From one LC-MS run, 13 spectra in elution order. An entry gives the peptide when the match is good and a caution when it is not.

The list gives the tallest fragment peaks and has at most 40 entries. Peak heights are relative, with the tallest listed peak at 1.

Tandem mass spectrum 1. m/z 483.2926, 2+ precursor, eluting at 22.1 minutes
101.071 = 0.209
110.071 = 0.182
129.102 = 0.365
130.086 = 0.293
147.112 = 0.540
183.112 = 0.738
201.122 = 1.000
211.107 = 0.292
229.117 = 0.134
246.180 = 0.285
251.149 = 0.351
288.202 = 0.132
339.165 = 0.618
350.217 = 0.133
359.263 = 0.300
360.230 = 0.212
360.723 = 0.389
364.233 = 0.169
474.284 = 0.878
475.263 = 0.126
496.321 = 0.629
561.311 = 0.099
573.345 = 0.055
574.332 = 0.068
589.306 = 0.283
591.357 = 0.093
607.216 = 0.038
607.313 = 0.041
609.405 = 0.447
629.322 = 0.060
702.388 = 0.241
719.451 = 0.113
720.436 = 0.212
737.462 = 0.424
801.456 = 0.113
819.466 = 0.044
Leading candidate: EVQIHLVK [very strong, 99%]
Error: +0.1 ppm
Share of listed intensity explained: 83%
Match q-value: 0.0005
Protein's organism: Mycolicibacterium smegmatis
Annotation:
101.071	Q immonium
110.071	H immonium
129.102	y1-H2O
130.086	y1-NH3
147.112	y1
201.122	a2
211.107	b2-H2O
229.117	b2
246.180	y2
251.149	int(IH)
339.165	b3-H2O
350.217	int(HLV)
359.263	y3
360.723	y6-NH3++
364.233	int(IHL)
474.284	precursor-H2O++
496.321	y4
589.306	b5-H2O
607.313	b5
609.405	y5
702.388	b6-H2O
720.436	y6-NH3
737.462	y6
801.456	b7-H2O
819.466	b7

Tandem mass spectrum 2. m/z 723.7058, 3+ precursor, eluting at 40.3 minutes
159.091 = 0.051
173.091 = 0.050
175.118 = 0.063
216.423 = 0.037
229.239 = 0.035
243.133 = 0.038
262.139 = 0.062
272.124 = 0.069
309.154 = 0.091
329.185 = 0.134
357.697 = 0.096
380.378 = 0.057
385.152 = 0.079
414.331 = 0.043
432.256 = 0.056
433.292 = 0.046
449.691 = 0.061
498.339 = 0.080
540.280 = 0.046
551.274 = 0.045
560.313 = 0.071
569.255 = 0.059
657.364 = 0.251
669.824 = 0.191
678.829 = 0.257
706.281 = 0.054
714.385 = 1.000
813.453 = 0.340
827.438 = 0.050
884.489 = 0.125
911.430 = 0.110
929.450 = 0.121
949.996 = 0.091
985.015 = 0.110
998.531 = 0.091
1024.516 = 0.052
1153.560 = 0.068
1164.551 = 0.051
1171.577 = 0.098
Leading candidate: EAAMLREQLENAVGPQSGLR [very strong, 99%]
Error: -2.4 ppm
Share of listed intensity explained: 79%
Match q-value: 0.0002
Protein's organism: Mycolicibacterium smegmatis
Annotation:
173.091	a2
175.118	y1
243.133	int(LE)
272.124	b3
329.185	y6++
357.697	y7++
385.152	b4-H2O
432.256	y4
560.313	y5
657.364	y6
669.824	b12-H2O++
678.829	b12++
714.385	y7
813.453	y8
827.438	y15++
884.489	y9
911.430	b8-H2O
929.450	b8
985.015	y18++
998.531	y10
1024.516	b9-H2O
1153.560	b10-H2O
1171.577	b10

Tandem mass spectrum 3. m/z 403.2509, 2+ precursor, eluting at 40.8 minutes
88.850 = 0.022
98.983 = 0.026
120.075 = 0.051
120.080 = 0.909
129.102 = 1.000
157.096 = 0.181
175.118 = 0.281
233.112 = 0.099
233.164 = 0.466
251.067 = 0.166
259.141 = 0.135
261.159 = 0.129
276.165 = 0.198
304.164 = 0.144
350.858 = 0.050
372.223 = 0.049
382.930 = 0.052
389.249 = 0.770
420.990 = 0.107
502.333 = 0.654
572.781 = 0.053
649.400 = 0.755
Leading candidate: GVFLLTR [very strong, 99%]
Error: +1.8 ppm
Share of listed intensity explained: 90%
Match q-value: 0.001
Protein's organism: Mycolicibacterium smegmatis
Annotation:
120.080	F immonium
129.102	a2
157.096	b2
175.118	y1
233.164	int(FL-CO)
259.141	y2-NH3
261.159	int(FL)
276.165	y2
304.164	b3
372.223	y3-NH3
389.249	y3
502.333	y4
649.400	y5

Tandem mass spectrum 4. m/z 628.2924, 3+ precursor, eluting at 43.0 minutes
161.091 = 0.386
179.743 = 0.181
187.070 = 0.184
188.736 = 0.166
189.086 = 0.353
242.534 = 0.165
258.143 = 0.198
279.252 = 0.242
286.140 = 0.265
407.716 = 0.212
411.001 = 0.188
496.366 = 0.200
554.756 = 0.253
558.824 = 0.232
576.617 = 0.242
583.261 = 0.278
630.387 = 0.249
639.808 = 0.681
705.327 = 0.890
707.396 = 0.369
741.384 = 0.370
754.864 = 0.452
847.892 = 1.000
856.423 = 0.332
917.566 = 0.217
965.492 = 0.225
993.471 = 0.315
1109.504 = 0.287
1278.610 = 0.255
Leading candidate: STGEVMGIDHDFGTAFAK [strong, 90%]
Error: -0.7 ppm
Share of listed intensity explained: 61%
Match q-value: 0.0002
Protein's organism: Mycolicibacterium smegmatis
Annotation:
161.091	a2
187.070	int(GE)
189.086	b2
286.140	int(GEV)
554.756	y10++
639.808	y12++
705.327	y13++
741.384	y7
754.864	y14++
847.892	y16++
856.423	y8
993.471	y9
1278.610	y12

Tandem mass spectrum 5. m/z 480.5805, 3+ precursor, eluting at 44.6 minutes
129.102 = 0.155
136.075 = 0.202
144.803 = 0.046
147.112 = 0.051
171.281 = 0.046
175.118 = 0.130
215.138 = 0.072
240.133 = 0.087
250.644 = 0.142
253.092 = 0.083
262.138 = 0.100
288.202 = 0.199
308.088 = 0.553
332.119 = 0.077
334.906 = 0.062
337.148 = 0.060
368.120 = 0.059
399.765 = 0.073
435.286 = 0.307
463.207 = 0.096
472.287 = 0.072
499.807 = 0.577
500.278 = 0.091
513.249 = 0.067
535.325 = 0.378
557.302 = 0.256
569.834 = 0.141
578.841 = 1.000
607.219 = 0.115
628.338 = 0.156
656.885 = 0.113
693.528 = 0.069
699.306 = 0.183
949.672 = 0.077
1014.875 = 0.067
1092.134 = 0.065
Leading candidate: DEHGFILAGPDLR [very strong, 99%]
Error: -0.6 ppm
Share of listed intensity explained: 19%
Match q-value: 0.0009
Annotation:
175.118	y1
250.644	y4++
288.202	y2
500.278	y4
557.302	y5
628.338	y6
699.306	b6

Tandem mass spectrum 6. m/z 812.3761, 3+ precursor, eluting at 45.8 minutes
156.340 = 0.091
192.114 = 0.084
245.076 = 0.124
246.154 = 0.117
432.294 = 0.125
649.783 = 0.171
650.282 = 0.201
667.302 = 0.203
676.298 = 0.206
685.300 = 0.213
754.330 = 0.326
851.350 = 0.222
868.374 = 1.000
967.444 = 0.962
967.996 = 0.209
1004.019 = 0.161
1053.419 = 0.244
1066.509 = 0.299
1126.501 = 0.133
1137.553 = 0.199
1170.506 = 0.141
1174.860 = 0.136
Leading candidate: EDFSAAHPDTVQAVVNSYEEAR [strong, 90%]
Error: +1.1 ppm
Share of listed intensity explained: 83%
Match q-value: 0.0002
Protein's organism: Mycolicibacterium smegmatis
Annotation:
245.076	b2
246.154	y2
649.783	b12++
650.282	y5-NH3
667.302	y5
676.298	b13-H2O++
685.300	b13++
754.330	y6
851.350	y7-NH3
868.374	y7
967.444	y8
1053.419	b10-H2O
1066.509	y9
1137.553	y10
1170.506	b11

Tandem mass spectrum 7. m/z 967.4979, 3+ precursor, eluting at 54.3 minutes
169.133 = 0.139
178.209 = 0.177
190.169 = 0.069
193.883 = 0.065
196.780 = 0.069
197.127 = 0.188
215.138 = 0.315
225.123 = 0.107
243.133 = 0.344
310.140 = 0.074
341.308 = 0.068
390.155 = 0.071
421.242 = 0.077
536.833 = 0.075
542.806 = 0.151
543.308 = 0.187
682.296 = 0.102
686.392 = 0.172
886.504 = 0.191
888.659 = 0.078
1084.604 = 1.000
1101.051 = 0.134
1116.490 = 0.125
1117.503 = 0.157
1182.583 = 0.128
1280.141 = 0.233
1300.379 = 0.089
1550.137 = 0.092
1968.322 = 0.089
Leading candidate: ELVPVYPTC[Carbamidomethyl]HYVMGGIPTTVNGQVLR [weak, 60%]
Annotation:
169.133	int(VP-CO)
197.127	int(VP)
215.138	a2
225.123	b2-H2O
243.133	b2
421.242	b4-H2O
542.806	y10++
543.308	y10++ iso1
686.392	y6
886.504	y8
1084.604	y10
1280.141	y23++

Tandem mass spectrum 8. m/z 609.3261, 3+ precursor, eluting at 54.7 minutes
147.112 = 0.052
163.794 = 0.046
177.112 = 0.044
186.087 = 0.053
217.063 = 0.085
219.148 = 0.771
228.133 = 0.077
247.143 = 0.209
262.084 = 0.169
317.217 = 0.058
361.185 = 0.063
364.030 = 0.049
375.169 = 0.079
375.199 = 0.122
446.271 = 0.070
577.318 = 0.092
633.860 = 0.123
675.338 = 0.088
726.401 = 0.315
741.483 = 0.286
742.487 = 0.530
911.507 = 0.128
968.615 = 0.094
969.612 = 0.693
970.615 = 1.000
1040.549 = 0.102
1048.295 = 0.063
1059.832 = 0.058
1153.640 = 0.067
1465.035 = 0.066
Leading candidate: M[Oxidation]NIGQILETHLGWVAK [very strong, 99%]
Error: +0.5 ppm
Share of listed intensity explained: 21%
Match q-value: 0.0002
Protein's organism: Mycolicibacterium smegmatis
Annotation:
147.112	y1
262.084	b2
317.217	y3
375.169	b3
577.318	y10++
633.860	y11++
726.401	y13++
911.507	y8
1040.549	y9
1153.640	y10

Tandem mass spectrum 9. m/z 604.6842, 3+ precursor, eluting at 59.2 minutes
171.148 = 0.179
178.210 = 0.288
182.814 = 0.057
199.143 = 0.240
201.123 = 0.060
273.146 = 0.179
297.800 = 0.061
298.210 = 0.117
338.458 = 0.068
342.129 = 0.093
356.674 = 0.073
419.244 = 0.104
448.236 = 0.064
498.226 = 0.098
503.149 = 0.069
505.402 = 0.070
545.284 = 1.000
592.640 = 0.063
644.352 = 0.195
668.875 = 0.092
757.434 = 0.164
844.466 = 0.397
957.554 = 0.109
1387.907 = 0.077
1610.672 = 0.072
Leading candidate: VVVIGSGATAISLVPAMAR [strong, 90%]
Error: -1.7 ppm
Share of listed intensity explained: 68%
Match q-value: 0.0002
Protein's organism: Mycolicibacterium smegmatis
Annotation:
171.148	a2
199.143	b2
201.123	int(IS)
273.146	y5++
298.210	b3
448.236	y4
545.284	y5
644.352	y6
757.434	y7
844.466	y8
957.554	y9

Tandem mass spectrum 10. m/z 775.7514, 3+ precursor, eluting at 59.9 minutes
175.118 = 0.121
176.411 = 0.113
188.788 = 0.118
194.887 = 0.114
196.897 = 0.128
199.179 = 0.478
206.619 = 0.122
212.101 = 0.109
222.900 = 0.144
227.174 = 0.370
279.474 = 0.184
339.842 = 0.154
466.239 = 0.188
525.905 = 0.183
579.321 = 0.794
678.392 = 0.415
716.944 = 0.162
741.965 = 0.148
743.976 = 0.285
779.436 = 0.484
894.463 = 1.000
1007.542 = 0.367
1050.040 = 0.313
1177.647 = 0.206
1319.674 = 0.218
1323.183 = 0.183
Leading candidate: ILTAEEAKEYGIIDTVLQYR [strong, 90%]
Error: +2.6 ppm
Share of listed intensity explained: 62%
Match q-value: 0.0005
Protein's organism: Mycolicibacterium smegmatis
Annotation:
175.118	y1
199.179	a2
227.174	b2
466.239	y3
579.321	y4
678.392	y5
779.436	y6
894.463	y7
1007.542	y8
1177.647	y10

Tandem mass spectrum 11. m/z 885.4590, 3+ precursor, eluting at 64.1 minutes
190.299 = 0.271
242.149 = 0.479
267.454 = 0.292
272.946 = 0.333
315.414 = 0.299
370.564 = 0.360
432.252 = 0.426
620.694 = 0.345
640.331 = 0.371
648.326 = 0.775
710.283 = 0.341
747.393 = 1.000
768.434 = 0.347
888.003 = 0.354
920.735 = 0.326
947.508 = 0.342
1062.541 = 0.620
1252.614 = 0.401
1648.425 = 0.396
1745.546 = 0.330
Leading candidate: LQGAERLPDLDAVDVDSIVSEAVSR [strong, 90%]
Error: -0.3 ppm
Share of listed intensity explained: 52%
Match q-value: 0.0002
Protein's organism: Mycolicibacterium smegmatis
Annotation:
242.149	b2
432.252	y4
640.331	b12++
648.326	y6
747.393	y7
768.434	b7
947.508	y9
1062.541	y10

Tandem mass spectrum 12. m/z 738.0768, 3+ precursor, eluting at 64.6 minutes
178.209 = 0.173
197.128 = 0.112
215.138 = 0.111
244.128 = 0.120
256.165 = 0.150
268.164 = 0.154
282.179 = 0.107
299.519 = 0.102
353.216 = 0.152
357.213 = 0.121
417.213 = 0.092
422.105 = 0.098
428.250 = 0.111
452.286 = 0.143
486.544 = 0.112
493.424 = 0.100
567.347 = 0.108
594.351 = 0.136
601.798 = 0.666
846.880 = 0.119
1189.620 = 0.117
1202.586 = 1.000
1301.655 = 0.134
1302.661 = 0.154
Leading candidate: LTAAALALSVVPGSLGSHSFWK [weak, 60%]
Annotation:
197.128	b2-H2O
215.138	b2
244.128	int(TAA)
256.165	int(AAL)
268.164	b3-H2O
353.216	int(VVPG)
357.213	b4
428.250	b5
594.351	b7-H2O
601.798	y11++
1202.586	y11
1301.655	y12
1302.661	y12 iso1

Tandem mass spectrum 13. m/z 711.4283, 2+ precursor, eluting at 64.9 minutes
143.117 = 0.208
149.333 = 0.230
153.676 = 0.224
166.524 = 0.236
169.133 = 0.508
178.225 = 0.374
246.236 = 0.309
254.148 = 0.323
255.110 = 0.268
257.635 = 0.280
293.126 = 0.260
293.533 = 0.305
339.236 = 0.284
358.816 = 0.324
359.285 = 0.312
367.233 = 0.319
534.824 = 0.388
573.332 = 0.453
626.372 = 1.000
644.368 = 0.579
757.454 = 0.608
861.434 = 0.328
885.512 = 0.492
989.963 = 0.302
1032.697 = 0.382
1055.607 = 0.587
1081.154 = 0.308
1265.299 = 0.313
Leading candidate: AVPVGLQLAGDLLR [strong, 90%]
Error: +1.3 ppm
Share of listed intensity explained: 46%
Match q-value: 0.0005
Annotation:
143.117	a2
254.148	int(PVG)
339.236	a4
367.233	b4
573.332	y5
626.372	y12++
644.368	y6
757.454	y7
885.512	y8
1055.607	y10

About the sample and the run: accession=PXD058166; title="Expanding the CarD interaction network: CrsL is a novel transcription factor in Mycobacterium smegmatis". The sample originates from Mycolicibacterium smegmatis. Anti-FLAG M2 resin immunoprecipitation from lysates, elution with 3x FLAG peptide, tryptic digestion; nanoLC on Acclaim PepMap100 50 cm column coupled to Orbitrap Fusion Lumos, label-free. Sample conditions: material: cells; genotype: CarD-FLAG; treatment: anhydrotetracycline induction; dose: 1 ng/mL anhydrotetracycline; time: stationary phase (24 h); medium: Middlebrook 7H9 with 0.2% glycerol and 0.05% Tween 80; extract: anti-FLAG immunoprecipitation eluate. The digesting enzyme was trypsin. How were the spectra acquired? On Orbitrap Fusion Lumos, using HCD.